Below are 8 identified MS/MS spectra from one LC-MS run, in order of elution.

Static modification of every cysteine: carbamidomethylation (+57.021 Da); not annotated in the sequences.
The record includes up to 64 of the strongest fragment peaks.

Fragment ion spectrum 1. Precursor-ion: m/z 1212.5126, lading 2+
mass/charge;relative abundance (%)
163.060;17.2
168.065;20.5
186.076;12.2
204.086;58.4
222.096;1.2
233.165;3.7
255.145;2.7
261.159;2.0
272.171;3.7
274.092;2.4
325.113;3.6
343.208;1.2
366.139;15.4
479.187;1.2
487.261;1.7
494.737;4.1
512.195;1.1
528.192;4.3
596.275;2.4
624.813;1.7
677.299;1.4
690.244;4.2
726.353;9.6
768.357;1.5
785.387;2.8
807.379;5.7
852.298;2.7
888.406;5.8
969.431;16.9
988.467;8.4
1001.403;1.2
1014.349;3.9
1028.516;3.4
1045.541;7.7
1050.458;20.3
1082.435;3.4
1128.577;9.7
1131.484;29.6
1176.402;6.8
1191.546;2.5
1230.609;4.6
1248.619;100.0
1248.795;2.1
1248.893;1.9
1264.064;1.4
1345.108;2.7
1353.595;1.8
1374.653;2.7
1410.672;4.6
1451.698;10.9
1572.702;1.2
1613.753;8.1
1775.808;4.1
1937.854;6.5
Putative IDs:
1) FLPSNGSAPR with an N-glycan of about 1378 Da, composition not settled: probable
Neutral mass: 2423.011 Da
Fragment assignments: 168.065 = HexNAc-2H2O, 186.076 = HexNAc-H2O, 204.086 = HexNAc, 233.165 = a2, 255.145 = y2-NH3, 261.159 = b2, 272.171 = y2, 343.208 = y3, 366.139 = HexHexNAc, 487.261 = y5, 528.192 = Hex2HexNAc, 624.813 = Y1++, 726.353 = Y2++, 768.357 = y8-NH3, 785.387 = y8, 807.379 = Y3++, 888.406 = Y4++, 969.431 = Y5++, 1045.541 = Y0, 1248.619 = Y1, 1451.698 = Y2, 1613.753 = Y3, 1775.808 = Y4, 1937.854 = Y5

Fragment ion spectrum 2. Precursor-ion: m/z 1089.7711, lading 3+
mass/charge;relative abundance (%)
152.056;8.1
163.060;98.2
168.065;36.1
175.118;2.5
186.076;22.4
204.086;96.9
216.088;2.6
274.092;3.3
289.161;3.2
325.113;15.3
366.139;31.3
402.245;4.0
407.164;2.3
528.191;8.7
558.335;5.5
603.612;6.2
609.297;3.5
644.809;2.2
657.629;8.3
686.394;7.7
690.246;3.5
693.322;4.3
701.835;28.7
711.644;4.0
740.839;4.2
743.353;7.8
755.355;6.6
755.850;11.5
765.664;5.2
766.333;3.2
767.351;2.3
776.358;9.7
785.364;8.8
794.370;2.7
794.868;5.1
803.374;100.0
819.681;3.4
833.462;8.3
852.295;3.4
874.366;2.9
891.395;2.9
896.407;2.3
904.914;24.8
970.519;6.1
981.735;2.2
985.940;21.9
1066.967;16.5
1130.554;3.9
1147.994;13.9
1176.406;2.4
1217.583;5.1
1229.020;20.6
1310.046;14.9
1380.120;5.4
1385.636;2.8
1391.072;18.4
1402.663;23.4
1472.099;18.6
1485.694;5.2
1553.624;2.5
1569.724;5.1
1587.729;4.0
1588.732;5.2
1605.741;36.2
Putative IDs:
1) NASCHFQGVINR plus an N-glycan near 1865 Da; its composition is open: probable
Neutral mass: 3266.291 Da
Fragment assignments: 168.065 = HexNAc-2H2O, 175.118 = y1, 186.076 = HexNAc-H2O, 204.086 = HexNAc, 289.161 = y2, 366.139 = HexHexNAc, 402.245 = y3, 528.191 = Hex2HexNAc, 558.335 = y5, 603.612 = Y2+++, 609.297 = y10++, 644.809 = y11++, 657.629 = Y3+++, 686.394 = y6, 701.835 = Y0++, 711.644 = Y4+++, 765.664 = Y5+++, 803.374 = Y1++, 833.462 = y7, 904.914 = Y2++, 970.519 = y8, 985.940 = Y3++, 1066.967 = Y4++, 1130.554 = y9, 1147.994 = Y5++, 1217.583 = y10, 1402.663 = Y0, 1605.741 = Y1

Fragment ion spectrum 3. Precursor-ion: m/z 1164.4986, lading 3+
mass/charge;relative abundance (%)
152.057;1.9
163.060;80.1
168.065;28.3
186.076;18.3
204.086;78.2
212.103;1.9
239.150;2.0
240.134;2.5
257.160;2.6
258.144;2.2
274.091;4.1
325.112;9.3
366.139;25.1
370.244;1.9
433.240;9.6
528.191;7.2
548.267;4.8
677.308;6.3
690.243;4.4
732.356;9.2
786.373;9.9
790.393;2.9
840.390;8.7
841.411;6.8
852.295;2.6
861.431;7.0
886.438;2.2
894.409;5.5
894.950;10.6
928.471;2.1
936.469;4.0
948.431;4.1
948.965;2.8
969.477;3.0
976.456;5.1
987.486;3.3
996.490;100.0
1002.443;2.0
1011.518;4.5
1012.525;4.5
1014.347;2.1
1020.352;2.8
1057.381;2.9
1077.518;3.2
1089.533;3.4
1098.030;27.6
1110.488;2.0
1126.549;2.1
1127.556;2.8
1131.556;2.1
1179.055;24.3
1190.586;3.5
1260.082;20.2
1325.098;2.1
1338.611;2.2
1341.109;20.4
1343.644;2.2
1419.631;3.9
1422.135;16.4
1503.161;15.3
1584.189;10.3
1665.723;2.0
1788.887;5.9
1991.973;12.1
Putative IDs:
1) KQLNDTLDAIEDGTQK carrying about 1703 Da of N-glycan of unsettled composition: probable
Neutral mass: 3490.474 Da
Fragment assignments: 168.065 = HexNAc-2H2O, 186.076 = HexNAc-H2O, 204.086 = HexNAc, 239.150 = b2-H2O, 240.134 = b2-NH3, 257.160 = b2, 258.144 = y2-NH3, 366.139 = HexHexNAc, 370.244 = b3, 433.240 = y4, 528.191 = Hex2HexNAc, 548.267 = y5, 677.308 = y6, 732.356 = Y2+++, 786.373 = Y3+++, 790.393 = y7, 840.390 = Y4+++, 861.431 = y8, 894.409 = Y5+++, 894.950 = Y0++, 928.471 = b8, 976.456 = y9, 996.490 = Y1++, 1089.533 = y10, 1098.030 = Y2++, 1179.055 = Y3++, 1190.586 = y11, 1260.082 = Y4++, 1341.109 = Y5++, 1788.887 = Y0, 1991.973 = Y1

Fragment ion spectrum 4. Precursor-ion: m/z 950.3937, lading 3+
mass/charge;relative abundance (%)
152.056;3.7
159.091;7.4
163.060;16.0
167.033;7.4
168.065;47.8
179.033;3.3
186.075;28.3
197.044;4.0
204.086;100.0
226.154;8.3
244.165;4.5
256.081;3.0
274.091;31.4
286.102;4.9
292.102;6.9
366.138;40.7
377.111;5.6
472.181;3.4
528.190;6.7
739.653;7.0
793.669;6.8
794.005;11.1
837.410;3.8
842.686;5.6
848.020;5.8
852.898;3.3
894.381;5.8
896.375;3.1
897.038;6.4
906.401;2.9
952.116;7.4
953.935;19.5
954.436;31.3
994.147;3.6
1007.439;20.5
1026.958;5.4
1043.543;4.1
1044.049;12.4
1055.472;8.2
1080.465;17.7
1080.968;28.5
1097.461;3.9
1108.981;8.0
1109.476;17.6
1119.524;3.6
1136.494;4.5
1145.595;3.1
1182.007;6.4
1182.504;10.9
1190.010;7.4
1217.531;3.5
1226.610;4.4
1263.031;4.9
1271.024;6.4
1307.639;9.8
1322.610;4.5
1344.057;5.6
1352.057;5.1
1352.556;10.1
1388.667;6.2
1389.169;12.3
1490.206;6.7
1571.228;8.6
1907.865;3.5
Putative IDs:
1) TCDWLPKPNMSASCK carrying about 1054 Da of N-glycan of unsettled composition: probable
Neutral mass: 2848.159 Da
Fragment assignments: 159.091 = W immonium, 168.065 = HexNAc-2H2O, 186.075 = HexNAc-H2O, 204.086 = HexNAc, 366.138 = HexHexNAc, 377.111 = b3, 528.190 = Hex2HexNAc, 894.381 = y8, 896.375 = Y5+++, 1119.524 = y10, 1182.007 = Y3++, 1182.504 = Y3++ M+1, 1263.031 = Y4++, 1344.057 = Y5++

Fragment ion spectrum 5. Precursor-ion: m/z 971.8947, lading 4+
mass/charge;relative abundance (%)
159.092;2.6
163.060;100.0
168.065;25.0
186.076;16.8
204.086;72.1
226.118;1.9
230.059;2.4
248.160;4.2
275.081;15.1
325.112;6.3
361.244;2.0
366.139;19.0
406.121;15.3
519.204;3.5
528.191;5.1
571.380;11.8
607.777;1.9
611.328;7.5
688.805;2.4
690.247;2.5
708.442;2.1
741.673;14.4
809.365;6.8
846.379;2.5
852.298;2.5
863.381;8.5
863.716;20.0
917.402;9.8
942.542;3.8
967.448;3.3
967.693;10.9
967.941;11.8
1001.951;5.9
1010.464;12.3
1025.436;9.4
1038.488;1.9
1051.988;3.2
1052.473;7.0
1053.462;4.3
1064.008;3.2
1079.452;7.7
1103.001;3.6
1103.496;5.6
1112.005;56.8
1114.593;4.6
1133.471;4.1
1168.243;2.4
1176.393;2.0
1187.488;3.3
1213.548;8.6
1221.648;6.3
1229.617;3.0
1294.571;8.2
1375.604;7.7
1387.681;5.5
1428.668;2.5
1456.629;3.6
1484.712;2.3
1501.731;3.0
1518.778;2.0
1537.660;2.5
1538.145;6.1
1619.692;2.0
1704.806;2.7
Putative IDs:
1) CNMIN[Glycan:HexNAc2Hex9]GTDGDSFHPLITK: probable
Cleavages seen: 11 of 17
Neutral mass: 3883.550 Da
Stretches of unproven order: C1-N2, G6-T7, G9-D10, S11-F12, P14-L15, T17-K18
Fragment assignments: 168.065 = HexNAc-2H2O, 186.076 = HexNAc-H2O, 204.086 = HexNAc, 248.160 = y2, 275.081 = b2, 361.244 = y3, 366.139 = HexHexNAc, 406.121 = b3, 519.204 = b4, 528.191 = Hex2HexNAc, 571.380 = y5, 708.442 = y6, 741.673 = Y1+++, 809.365 = Y2+++, 863.381 = Y3+++, 863.716 = Y3+++ M+1, 917.402 = Y4+++, 942.542 = y8, 1010.464 = Y0++, 1112.005 = Y1++, 1114.593 = y10, 1213.548 = Y2++, 1229.617 = y11, 1294.571 = Y3++, 1375.604 = Y4++, 1387.681 = y13, 1456.629 = Y5++, 1484.712 = y14-NH3, 1501.731 = y14

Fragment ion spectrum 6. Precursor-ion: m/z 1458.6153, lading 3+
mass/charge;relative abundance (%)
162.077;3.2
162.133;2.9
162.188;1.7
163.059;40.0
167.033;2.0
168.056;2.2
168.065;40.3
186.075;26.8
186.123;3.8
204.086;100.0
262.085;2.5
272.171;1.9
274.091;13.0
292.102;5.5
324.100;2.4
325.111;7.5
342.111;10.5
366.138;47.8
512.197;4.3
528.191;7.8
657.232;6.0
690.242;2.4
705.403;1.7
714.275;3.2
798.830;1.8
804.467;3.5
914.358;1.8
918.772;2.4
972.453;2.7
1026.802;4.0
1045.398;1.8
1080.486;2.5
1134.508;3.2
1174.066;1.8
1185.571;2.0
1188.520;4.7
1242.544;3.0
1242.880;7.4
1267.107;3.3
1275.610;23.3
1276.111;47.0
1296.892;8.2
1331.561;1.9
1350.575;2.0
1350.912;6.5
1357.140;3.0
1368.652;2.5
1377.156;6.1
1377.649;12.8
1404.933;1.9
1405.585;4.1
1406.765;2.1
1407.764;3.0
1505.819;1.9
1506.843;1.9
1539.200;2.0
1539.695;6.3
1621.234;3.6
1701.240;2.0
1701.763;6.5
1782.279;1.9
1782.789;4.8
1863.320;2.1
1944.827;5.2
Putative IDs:
1) LAGKPTHVNVSVVMAEVDGTCY plus an N-glycan near 2027 Da; its composition is open: probable
Neutral mass: 4372.824 Da
Fragment assignments: 168.065 = HexNAc-2H2O, 186.075 = HexNAc-H2O, 186.123 = int(GK), 204.086 = HexNAc, 262.085 = int(TC), 324.100 = y2-H2O, 342.111 = y2, 366.138 = HexHexNAc, 528.191 = Hex2HexNAc, 705.403 = b7, 714.275 = y6, 804.467 = b8, 914.358 = y8, 972.453 = Y3+++, 1045.398 = y9, 1080.486 = Y5+++, 1174.066 = Y0++, 1275.610 = Y1++, 1276.111 = Y1++ M+1, 1377.156 = Y2++, 1377.649 = Y2++ M+1, 1539.200 = Y4++, 1539.695 = Y4++ M+1

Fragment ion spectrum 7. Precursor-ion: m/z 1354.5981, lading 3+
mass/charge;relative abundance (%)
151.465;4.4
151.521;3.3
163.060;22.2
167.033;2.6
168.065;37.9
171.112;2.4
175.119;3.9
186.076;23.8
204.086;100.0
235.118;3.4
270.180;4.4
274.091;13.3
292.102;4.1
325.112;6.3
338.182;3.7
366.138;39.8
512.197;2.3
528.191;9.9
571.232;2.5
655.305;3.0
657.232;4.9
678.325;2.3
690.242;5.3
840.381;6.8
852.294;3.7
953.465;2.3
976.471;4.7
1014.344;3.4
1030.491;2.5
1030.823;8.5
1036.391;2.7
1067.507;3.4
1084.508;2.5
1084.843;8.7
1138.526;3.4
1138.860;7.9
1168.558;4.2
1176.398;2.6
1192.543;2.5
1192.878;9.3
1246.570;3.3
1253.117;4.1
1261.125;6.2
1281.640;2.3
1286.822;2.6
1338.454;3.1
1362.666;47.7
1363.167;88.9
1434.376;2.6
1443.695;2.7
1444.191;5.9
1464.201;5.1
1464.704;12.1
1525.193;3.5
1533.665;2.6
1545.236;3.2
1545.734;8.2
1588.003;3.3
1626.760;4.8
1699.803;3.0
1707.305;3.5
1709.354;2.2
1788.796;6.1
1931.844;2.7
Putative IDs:
1) GLVMNYPHITNLTNLGQSTEYR plus an N-glycan near 1541 Da; its composition is open: probable
Neutral mass: 4060.772 Da
Fragment assignments: 168.065 = HexNAc-2H2O, 171.112 = b2, 175.119 = y1, 186.076 = HexNAc-H2O, 204.086 = HexNAc, 235.118 = int(PH), 270.180 = b3, 338.182 = y2, 366.138 = HexHexNAc, 528.191 = Hex2HexNAc, 655.305 = y5, 678.325 = b6, 840.381 = y7, 953.465 = y8, 976.471 = Y2+++, 1030.491 = Y3+++, 1030.823 = Y3+++ M+1, 1067.507 = y9, 1084.508 = Y4+++, 1084.843 = Y4+++ M+1, 1138.526 = Y5+++, 1138.860 = Y5+++ M+1, 1168.558 = y10, 1261.125 = Y0++, 1281.640 = y11, 1362.666 = Y1++, 1363.167 = Y1++ M+1, 1464.201 = Y2++, 1464.704 = Y2++ M+1, 1545.236 = Y3++, 1545.734 = Y3++ M+1

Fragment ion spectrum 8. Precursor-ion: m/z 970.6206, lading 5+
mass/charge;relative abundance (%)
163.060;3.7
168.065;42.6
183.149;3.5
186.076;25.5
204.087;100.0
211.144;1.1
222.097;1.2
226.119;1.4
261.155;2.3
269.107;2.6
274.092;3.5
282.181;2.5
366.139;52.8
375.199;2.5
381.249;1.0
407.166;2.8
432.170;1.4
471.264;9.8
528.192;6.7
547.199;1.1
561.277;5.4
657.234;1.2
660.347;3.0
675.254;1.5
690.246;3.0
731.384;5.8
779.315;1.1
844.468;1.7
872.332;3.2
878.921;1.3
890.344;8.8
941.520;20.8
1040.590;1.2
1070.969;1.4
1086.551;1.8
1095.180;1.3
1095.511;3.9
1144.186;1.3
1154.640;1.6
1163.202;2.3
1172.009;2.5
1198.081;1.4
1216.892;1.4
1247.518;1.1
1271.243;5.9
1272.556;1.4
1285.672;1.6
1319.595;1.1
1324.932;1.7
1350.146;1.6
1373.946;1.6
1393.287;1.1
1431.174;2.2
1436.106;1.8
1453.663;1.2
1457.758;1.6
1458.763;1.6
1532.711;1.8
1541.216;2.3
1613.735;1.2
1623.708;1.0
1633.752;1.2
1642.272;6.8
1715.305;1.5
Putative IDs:
1) MHYDQSQPPYYN[Glycan:HexNAc4Hex5Fuc1]VTAMNVPIAVWNGGK: probable
Cleavages seen: 17 of 26
Neutral mass: 4848.067 Da
Stretches of unproven order: M1-H2, S6-Q7, P8-Y10, Y11-V13, T14-A15, G25-K27
Fragment assignments: 168.065 = HexNAc-2H2O, 183.149 = int(PI-CO), 186.076 = HexNAc-H2O, 204.087 = HexNAc, 211.144 = int(PI), 226.119 = int(QP), 261.155 = y3, 269.107 = b2, 282.181 = int(PIA), 366.139 = HexHexNAc, 375.199 = y4, 381.249 = int(VPIA), 432.170 = b3, 471.264 = y9++, 528.192 = Hex2HexNAc, 547.199 = b4, 561.277 = y5, 660.347 = y6, 675.254 = b5, 731.384 = y7, 844.468 = y8, 872.332 = b7-H2O, 890.344 = b7, 941.520 = y9, 1040.590 = y10, 1095.180 = Y1+++, 1095.511 = Y1+++ M+1, 1154.640 = y11, 1216.892 = Y3+++, 1247.518 = b10, 1285.672 = y12, 1324.932 = Y5+++, 1457.758 = y14, 1458.763 = y14 M+1, 1642.272 = Y1++, 1715.305 = Y1+Fuc++

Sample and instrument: Tissue samples come in paired C and N pieces from nine donors (G2–G10), possibly cancer and adjacent normal tissue. Plasma and RB samples were processed in triplicate with additional pretreatment variants (SMSC, RPR). enzyme=trypsin. Fragmentation = HCD.